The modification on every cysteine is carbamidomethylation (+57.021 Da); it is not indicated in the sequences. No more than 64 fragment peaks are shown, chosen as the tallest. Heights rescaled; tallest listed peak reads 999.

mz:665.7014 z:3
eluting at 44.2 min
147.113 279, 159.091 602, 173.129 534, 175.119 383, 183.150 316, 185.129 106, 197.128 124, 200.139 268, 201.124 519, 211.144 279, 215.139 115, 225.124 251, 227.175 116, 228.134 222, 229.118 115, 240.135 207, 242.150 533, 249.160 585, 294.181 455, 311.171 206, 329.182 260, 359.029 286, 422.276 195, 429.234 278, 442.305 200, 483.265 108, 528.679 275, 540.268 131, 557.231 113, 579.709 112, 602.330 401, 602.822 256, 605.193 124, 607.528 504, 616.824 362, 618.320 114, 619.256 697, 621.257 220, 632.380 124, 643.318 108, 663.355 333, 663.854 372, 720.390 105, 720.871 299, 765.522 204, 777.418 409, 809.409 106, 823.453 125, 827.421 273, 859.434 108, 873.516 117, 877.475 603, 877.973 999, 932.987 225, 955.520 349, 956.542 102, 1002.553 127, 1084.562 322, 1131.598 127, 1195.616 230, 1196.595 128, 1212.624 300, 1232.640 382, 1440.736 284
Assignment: IQSLLDIQEKEFEKFK
Assignment confidence: very high, 99%
Mods: none | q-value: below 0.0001 | From protein: Ubiquitin carboxyl-terminal hydrolase 7 (USP7, Q93009) | Protein's organism: Homo sapiens | Observed mass: 1994.082 Da | Residues whose order the peaks leave open: I1-Q2, E11-E13
Ions assigned:
y1: 147.113
y2: 294.181
y3: 422.276
y6: 827.421
y7: 955.520
y8: 1084.562
y9: 1212.624
y10(2+): 663.355
y11: 1440.736
y11(2+): 720.871
y12(2+): 777.418
y14(2+): 877.475
b2: 242.150
b3: 329.182
y6-H2O: 809.409
y9-NH3: 1195.616
y15-NH3(2+): 932.987
b2-NH3: 225.124
b3-H2O: 311.171
internal SLLD: 429.234
y10(2+) 13C: 663.854
y14(2+) 13C: 877.973

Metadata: Sample species: Homo sapiens. Sample conditions: strain: HEK293T; material: cells; treatment: paclitaxel (mitotic arrest); time: mitosis; medium: DMEM with 10% fetal bovine serum; extract: anti-FLAG immunoprecipitation, in-gel digest. Digested with trypsin. Data were collected with HCD fragmentation on Q Exactive HF.